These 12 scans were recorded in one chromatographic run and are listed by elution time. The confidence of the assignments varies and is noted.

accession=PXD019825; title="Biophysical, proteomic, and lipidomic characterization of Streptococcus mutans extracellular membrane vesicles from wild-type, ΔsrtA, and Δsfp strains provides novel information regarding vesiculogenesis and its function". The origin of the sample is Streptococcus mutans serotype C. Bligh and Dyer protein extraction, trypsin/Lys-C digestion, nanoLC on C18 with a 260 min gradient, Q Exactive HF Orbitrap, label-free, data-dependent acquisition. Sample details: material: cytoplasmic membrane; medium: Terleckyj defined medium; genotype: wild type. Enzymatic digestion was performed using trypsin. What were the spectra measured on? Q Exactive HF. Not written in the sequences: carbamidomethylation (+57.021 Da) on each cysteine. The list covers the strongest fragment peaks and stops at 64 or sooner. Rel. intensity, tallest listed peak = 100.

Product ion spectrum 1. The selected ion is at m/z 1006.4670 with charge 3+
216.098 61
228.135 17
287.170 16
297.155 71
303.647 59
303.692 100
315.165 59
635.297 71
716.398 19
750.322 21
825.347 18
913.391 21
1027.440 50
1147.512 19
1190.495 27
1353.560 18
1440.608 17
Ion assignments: 635.30 y6; 750.32 y7; 913.39 y8; 1027.44 y9; 1190.50 y10; 1353.56 y11; 1440.61 y12; 216.10 b2; 315.17 b3; 297.16 b3-H2O; 287.17 a3; 228.14 IN internal
Best hit: NTVVSVINYQKTDNSYYNYDSGSQEK via the M+1 peak
How sure: 85%

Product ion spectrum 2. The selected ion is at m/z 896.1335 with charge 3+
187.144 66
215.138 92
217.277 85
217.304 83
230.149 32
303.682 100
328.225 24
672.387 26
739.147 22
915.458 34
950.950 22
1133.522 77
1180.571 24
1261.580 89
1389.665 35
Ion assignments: 672.39 y6; 915.46 y8; 1133.52 y10; 1261.58 y11; 1389.67 y12; 950.95 y17++; 215.14 b2; 328.23 b3; 187.14 a2; 230.15 TK internal
Best hit: TLITKVEPDAEVKQSMNEINAAQR via the M+1 peak
How sure: 90%

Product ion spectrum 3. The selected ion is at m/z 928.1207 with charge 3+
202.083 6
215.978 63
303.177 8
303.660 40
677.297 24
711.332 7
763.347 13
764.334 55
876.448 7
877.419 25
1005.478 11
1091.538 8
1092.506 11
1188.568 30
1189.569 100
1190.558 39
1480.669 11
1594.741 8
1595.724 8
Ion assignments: 303.18 y2; 677.30 y6; 764.33 y7; 877.42 y8; 1005.48 y9; 1092.51 y10; 1189.57 y11; 1480.67 y13; 1595.72 y14; 711.33 b7-NH3; 202.08 NS internal
Best hit: ALDNSNLLAFKDQYPSQLSGGMQ[Deamidated]QR
How sure: 75%
Runners-up: ALDNSNLLAFKDQYPSQLSGGMQQ[Deamidated]R (confidence 10%)
Localization is not certain.

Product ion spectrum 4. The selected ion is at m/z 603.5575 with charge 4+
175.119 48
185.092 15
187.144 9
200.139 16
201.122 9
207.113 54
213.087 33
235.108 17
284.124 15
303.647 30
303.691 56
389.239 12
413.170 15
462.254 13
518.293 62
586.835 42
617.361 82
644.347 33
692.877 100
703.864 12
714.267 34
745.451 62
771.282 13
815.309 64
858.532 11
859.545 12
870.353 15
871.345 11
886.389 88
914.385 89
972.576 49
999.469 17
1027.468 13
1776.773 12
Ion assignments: 175.12 y1; 518.29 y4; 617.36 y5; 745.45 y6; 858.53 y7; 972.58 y8; 586.84 y10++; 644.35 y11++; 692.88 y12++; 462.25 y12+++; 235.11 b2; 714.27 b6; 815.31 b7; 914.39 b8; 1027.47 b9; 207.11 a2; 886.39 a8; 999.47 a9; 185.09 PD-CO internal; 201.12 TV internal; 213.09 PD internal; 284.12 PDA internal
Best hit: YANLDDTVIPDAENLKVTLER with a sodium ion in place of a proton (+21.982 Da) (unlocalised)
How sure: 90%

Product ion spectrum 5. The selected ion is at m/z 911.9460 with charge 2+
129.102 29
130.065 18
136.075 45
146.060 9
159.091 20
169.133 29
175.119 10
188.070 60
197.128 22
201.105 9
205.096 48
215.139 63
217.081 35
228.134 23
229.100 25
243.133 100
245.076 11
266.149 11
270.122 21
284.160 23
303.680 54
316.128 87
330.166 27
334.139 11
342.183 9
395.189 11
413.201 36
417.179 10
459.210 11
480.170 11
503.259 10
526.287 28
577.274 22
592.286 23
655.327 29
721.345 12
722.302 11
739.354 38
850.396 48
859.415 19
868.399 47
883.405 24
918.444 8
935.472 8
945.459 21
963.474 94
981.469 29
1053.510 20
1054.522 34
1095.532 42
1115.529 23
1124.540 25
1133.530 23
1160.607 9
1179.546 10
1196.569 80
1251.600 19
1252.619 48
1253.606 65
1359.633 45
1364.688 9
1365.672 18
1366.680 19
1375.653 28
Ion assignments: 205.10 y1; 334.14 y2; 859.42 y7; 243.13 b2; 722.30 b6; 850.40 b7; 963.47 b8; 316.13 y2-H2O; 945.46 b8-H2O; 215.14 a2; 266.15 PVS-H2O internal; 284.16 PVS internal; 330.17 SEL internal; 413.20 PVSE internal; 459.21 SELE internal; 480.17 YNSD internal; 526.29 PVSEL internal; 655.33 PVSELE internal; 136.08 imm(Y); 159.09 imm(W)
Best hit: IEYNSDKIPVSELEW via the M+1 peak
How sure: 99%

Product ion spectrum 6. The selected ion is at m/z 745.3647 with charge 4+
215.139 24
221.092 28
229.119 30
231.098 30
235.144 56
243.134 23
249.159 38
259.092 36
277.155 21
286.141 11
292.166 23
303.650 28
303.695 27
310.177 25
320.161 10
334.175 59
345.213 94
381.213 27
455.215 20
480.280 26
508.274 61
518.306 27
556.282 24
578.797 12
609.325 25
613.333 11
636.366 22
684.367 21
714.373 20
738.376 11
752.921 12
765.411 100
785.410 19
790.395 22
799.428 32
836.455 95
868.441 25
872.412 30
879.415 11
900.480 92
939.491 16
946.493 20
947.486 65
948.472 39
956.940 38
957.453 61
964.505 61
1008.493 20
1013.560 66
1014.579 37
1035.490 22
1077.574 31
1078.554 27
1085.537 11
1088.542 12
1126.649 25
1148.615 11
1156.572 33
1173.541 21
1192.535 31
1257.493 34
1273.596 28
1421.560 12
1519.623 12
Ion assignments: 345.21 y3; 508.27 y4; 636.37 y5; 799.43 y6; 900.48 y7; 1013.56 y8; 1126.65 y9; 1035.49 y17++; 1173.54 y19++; 1273.60 y21++; 334.18 b3; 310.18 y5-NH3++; 320.16 GYV internal
Best hit: LGYVSLEFAQQSNDDYLLTYKYPTK + a sodium ion in place of a proton (+21.982 Da) (site open)
How sure: 40%

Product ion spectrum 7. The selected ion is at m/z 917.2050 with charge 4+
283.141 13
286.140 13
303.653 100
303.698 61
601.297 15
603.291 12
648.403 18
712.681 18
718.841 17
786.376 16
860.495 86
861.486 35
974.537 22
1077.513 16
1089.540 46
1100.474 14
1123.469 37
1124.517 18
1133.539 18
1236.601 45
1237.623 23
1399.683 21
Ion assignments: 648.40 y5; 860.50 y7; 974.54 y8; 1089.54 y9; 1236.60 y10; 1399.68 y11; 1133.54 b19++; 601.30 PDFQL internal
Best hit: EFKDYLTPDRFTHSSITNIYFDNPDFQLIK via the M+1 peak
How sure: 55%

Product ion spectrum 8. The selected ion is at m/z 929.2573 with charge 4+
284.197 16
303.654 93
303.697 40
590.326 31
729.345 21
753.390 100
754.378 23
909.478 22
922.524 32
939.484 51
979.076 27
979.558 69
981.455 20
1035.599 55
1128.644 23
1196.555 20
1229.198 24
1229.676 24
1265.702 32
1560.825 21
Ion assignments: 922.52 y18++; 979.08 y19++; 1035.60 y20++; 1229.20 y24++; 729.35 b8; 939.48 b10; 1560.83 b31-NH3++; 284.20 LLG internal
Best hit: AATAQGQTPIFVASDGQLLGLITIADKVKNDSAATVK via the M+1 peak
How sure: 40%
Runners-up: AATAQGQTPIFVASDGQ[Deamidated]LLGLITIADKVKNDSAATVK (confidence 15%)
The 1 Da shift has two readings: isotope or deamidation.

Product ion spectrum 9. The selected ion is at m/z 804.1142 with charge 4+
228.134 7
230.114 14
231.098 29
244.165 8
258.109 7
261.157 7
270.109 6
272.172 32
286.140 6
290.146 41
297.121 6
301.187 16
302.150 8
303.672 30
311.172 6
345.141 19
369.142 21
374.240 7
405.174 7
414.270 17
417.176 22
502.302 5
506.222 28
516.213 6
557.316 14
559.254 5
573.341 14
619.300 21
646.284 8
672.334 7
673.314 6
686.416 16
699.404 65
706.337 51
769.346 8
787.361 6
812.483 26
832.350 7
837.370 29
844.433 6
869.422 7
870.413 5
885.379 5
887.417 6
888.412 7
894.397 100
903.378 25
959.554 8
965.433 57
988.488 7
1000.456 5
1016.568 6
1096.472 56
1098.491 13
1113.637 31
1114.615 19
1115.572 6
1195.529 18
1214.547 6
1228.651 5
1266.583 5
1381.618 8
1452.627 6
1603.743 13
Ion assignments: 290.15 y2; 405.17 y3; 506.22 y4; 619.30 y5; 706.34 y6; 837.37 y7; 894.40 y8; 965.43 y9; 1096.47 y10; 1195.53 y11; 1266.58 y12; 1381.62 y13; 1452.63 y14; 231.10 b2; 345.14 b3; 646.28 b6; 832.35 b8; 903.38 b9; 885.38 b9-H2O; 1214.55 b12-H2O; 228.13 VQ internal; 258.11 DAA internal; 286.14 DAV internal; 302.15 PGF internal; 417.18 PGFD internal; 559.25 PGFDAA internal
Best hit: TENPGFDAALN[Deamidated]TVQSSQADAVMAGMSITDDR
How sure: 50%
Runners-up: TENPGFDAALNTVQSSQADAVMAGMSITDDR via the M+1 peak (confidence 25%); TENPGFDAALNTVQ[Deamidated]SSQADAVMAGMSITDDR (confidence 10%); TENPGFDAALNTVQSSQ[Deamidated]ADAVMAGMSITDDR (confidence 5%)
The 1 Da shift has two readings: isotope or deamidation.

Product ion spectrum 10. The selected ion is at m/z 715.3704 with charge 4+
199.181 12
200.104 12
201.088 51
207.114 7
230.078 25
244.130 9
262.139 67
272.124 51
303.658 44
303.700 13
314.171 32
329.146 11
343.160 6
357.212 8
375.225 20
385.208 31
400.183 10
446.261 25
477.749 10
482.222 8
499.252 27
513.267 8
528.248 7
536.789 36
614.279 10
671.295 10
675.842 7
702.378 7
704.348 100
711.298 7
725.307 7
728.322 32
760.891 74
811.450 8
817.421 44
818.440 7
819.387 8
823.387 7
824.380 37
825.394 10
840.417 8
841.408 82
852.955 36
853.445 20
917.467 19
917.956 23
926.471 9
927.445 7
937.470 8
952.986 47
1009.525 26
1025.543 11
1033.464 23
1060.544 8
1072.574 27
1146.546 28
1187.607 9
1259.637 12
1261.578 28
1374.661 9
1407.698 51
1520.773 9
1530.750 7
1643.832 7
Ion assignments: 262.14 y2; 375.23 y3; 446.26 y4; 702.38 y6; 1072.57 y9; 536.79 y9++; 1187.61 y10; 675.84 y11++; 1407.70 y12; 704.35 y12++; 1520.77 y13; 760.89 y13++; 852.96 y15++; 917.47 y16++; 952.99 y17++; 1009.53 y18++; 400.18 b4; 499.25 b5; 614.28 b6; 728.32 b7; 841.41 b8; 1025.54 b10; 244.13 y2-H2O; 357.21 y3-H2O; 482.22 b5-NH3; 711.30 b7-NH3; 823.39 b8-H2O; 824.38 b8-NH3; 937.47 b9-NH3; 200.10 QA internal; 201.09 AE internal; 230.08 DN internal; 272.12 AEA internal; 314.17 IAE internal; 329.15 VDN internal; 343.16 N[Deamidated]NI internal; 385.21 IAEA internal
Best hit: AVDNVN[Deamidated]NIIAEALIGYDVRDQQAIDK
How sure: 85%
Runners-up: AVDNVNN[Deamidated]IIAEALIGYDVRDQQAIDK (confidence 10%)
Localization is not certain.

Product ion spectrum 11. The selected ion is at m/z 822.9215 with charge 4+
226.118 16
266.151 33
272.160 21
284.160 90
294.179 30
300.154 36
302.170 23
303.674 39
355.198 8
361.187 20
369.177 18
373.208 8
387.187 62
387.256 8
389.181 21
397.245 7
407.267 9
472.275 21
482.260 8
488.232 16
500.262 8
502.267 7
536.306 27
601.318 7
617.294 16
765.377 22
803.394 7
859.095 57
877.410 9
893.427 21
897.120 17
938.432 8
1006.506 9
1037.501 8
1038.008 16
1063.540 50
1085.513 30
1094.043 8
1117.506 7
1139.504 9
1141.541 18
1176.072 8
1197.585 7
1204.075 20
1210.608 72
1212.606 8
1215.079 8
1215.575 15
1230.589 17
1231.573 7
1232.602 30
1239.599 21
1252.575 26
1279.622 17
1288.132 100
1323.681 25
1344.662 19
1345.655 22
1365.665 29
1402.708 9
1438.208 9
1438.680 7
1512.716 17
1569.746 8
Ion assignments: 294.18 y2; 407.27 y3; 536.31 y4; 765.38 y6; 893.43 y7; 1006.51 y8; 1063.54 y9; 1210.61 y10; 1323.68 y11; 1037.50 y17++; 1094.04 y18++; 1204.08 y20++; 1239.60 y21++; 1288.13 y22++; 859.10 y22+++; 1344.66 y23++; 302.17 b3; 601.32 b6; 1085.51 y18-NH3++; 1230.59 y21-H2O++; 1279.62 y22-NH3++; 284.16 b3-H2O; 397.25 b4-H2O; 226.12 PAG internal; 272.16 SIA internal; 300.15 IAD internal; 373.21 TSIA internal; 387.19 SIAD internal; 389.18 PAGY internal; 502.27 PAGYI internal; 1038.01 y17++ M+1
Best hit: ITSIADIPAGYIDKENELIFGIQNDELFK with a sodium ion in place of a proton (+21.982 Da) (unlocalised)
How sure: 90%

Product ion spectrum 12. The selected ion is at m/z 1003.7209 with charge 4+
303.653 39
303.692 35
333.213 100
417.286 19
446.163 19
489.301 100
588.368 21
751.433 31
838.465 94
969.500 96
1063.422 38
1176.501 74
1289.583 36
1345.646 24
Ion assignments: 333.21 y3; 489.30 y5; 588.37 y6; 751.43 y7; 838.47 y8; 969.50 y9; 1345.65 y12; 1063.42 b10; 1176.50 b11; 1289.58 b12
Best hit: AKEAFDDN[Deamidated]GNIINQGTVDFLETCLDNFMSYVGVVSK
How sure: 55%
Runners-up: AKEAFDDNGN[Deamidated]IINQGTVDFLETCLDNFMSYVGVVSK (confidence 25%)
Localization is not certain.